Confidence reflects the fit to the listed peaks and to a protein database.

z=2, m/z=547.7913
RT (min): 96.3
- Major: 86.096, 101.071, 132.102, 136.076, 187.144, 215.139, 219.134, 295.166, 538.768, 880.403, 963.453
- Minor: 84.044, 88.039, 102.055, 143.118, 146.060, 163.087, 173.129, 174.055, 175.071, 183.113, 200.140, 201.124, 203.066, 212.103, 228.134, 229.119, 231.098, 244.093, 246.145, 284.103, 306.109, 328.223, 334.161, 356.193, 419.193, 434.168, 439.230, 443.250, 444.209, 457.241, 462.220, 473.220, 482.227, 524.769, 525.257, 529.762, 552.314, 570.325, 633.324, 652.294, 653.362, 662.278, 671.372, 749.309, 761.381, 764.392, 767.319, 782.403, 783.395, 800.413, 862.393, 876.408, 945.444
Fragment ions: 132.102 is y(1) +L; 295.166 is y(2) +Y; 525.257 is y(4) +TE; 228.134 is b(2) +NL; 356.193 is b(3) +Q; 457.241 is b(4) +T; 570.325 is b(5) +L; 671.372 is b(6) +T; 800.413 is b(7) +E; 439.230 is b(4)-H2O; 552.314 is b(5)-H2O; 653.362 is b(6)-H2O; 782.403 is b(7)-H2O; 783.395 is b(7)-NH3; 200.140 is a(2); 84.044 is imm(E-H2O); 86.096 is imm(L/I); 101.071 is imm(Q); 102.055 is imm(E); 136.076 is imm(Y)
Best candidate: NLQTLTEYL (99%)
Modified residues: none; Chemical formula: C49H79N11O17; Monoisotopic mass: 1093.5655 Da; Bond coverage: 7 of 8; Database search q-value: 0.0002; Protein: Exportin-2 (CSE1L, P55060); Residues: 7-15; Neutral mass: 1093.568 Da

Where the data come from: In terms of species, the sample is from Homo sapiens. Recorded for this sample: run type: fraction series; strain: SK-N-MC expressing HLA-A*02:01; material: cells; health: Ewing sarcoma; treatment: interferon gamma; dose: 100 IU/mL; time: 24 h; extract: HLA class I peptides (bb7.2 immunoprecipitation); fraction: 2. Sample preparation did not include digestion with a protease. Run on Orbitrap Fusion, fragmented with HCD.